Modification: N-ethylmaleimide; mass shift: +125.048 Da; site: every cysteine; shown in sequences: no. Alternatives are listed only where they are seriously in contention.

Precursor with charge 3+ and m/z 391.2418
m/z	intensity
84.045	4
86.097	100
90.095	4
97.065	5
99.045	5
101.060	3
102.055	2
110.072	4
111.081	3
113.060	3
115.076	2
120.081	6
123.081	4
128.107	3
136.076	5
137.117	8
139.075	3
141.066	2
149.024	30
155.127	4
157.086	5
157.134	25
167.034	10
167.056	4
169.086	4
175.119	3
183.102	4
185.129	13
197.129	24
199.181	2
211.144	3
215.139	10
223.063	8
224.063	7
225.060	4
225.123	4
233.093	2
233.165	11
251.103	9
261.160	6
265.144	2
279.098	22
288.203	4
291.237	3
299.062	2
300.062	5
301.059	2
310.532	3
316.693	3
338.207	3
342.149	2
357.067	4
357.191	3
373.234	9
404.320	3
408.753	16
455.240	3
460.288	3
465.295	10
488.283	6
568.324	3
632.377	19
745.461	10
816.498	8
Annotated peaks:
m/z 86.097: Imm-L/I
m/z 157.134: internal-LA-CO
m/z 632.377: y(4)+
m/z 408.753: y(6)++
m/z 185.129: internal-LA
m/z 465.295: y(7)++
m/z 745.461: y(5)+
m/z 215.139: a(2)+
m/z 373.234: y(5)++
m/z 816.498: y(6)+
m/z 137.117: y(1)-H2O+
m/z 225.123: b(2)-H2O+
m/z 155.127: y(1)+
m/z 84.045: Imm-E-H2O
m/z 404.320: y(3)+
m/z 338.207: b(3)-H2O+
m/z 316.693: y(4)++
m/z 310.532: y(7)+++
m/z 291.237: y(2)+
m/z 342.149: internal-IC
m/z 102.055: a(1)+
Candidates, best first:
1. ELLAICLK(+8)K(+8) - near certain, 99%
Mods: a heavy SILAC label on K8 and a heavy SILAC label on K9 | Formula: C41[13C]12H94N8[15N]4O14S | Matched intensity: 51% | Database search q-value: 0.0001 | Organism: Drosophila melanogaster | Measured neutral mass: 1170.704 Da

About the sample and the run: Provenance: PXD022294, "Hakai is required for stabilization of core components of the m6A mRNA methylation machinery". The specimen is from Drosophila melanogaster. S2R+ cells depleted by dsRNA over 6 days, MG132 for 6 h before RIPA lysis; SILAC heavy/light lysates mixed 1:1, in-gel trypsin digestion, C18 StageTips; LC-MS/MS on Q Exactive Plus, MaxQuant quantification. The sample: strain: S2R+; material: cells; silac mix: Hakai knockdown (heavy) vs lacZ control knockdown (light), forward. Digestion enzyme: trypsin. Fragmentation was carried out by HCD, with Q Exactive Plus as the instrument.